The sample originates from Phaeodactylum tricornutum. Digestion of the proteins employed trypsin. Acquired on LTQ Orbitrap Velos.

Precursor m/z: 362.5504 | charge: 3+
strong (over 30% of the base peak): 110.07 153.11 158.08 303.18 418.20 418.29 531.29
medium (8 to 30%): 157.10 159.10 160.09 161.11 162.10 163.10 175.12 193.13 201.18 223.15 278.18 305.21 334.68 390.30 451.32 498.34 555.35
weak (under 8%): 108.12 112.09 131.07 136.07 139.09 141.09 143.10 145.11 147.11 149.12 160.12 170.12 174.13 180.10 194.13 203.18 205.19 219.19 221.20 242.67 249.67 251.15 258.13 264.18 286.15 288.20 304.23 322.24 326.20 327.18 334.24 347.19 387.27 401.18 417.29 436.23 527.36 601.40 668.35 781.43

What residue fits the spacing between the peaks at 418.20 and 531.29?
The gap is 113.09, which matches leucine or isoleucine (L/I), residue mass 113.08.

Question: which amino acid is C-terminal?
The residue is arginine (R).

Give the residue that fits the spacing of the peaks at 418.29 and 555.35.
The distance between the peaks is 137.06, which fits the residue mass of histidine (H), 137.06.

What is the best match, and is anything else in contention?
(+304.21)-LHIDGAR - very high

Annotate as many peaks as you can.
{"175.12": "y1 +R", "303.18": "y3 +GA", "418.20": "y4 +D", "531.29": "y5 +I", "668.35": "y6 +H", "334.68": "y6++", "418.29": "b1 +(+304.21)-L", "555.35": "b2 +H", "278.18": "b2++", "286.15": "y3-NH3", "401.18": "y4-NH3", "390.30": "a1", "527.36": "a2", "223.15": "HI-CO internal", "251.15": "HI internal", "110.07": "immonium H", "112.09": "immonium R-NH3"}

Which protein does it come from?
Aromatic amino acid beta-eliminating lyase/threonine aldolase domain-containing protein (PHATRDRAFT_49372, B7GAD6), residues 217 to 223.

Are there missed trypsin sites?
No site was missed.